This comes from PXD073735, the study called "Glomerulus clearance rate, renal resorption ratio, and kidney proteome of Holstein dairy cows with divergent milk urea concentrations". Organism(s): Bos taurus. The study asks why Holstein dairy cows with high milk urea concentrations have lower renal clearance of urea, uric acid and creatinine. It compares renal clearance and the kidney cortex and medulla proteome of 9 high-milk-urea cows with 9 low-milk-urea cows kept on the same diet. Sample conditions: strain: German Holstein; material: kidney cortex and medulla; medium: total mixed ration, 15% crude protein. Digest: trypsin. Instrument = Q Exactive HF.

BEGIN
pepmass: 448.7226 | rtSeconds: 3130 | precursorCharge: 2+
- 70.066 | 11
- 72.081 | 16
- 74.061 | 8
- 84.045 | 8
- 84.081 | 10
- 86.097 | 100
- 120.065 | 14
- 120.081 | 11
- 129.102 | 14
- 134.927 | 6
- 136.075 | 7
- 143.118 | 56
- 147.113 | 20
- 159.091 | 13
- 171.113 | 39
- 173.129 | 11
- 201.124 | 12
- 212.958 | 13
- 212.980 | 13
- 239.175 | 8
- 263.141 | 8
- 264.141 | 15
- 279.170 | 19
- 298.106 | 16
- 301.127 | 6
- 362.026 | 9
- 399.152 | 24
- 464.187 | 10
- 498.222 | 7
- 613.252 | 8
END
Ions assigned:
ion	m/z
y1	147.113
y2	298.106
y3	399.152
y4	498.222
y5	613.252
b2	171.113
y1-H2O	129.102
a2	143.118
internal VT-CO	173.129
internal VT	201.124
imm V	72.081
imm T	74.061
imm K-NH3	84.081
imm L/I	86.097
Ranked matches:
#1 GLLDVTC[Trioxidation]K, 0.90
PTMs: trioxidation on C7 | Molecular formula: C36H65N9O15S | Calculated mass: 895.4321 Da | Explained intensity: 67% | Bonds covered: 6 of 7 | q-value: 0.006 | Residues the ladder does not order: G1-L2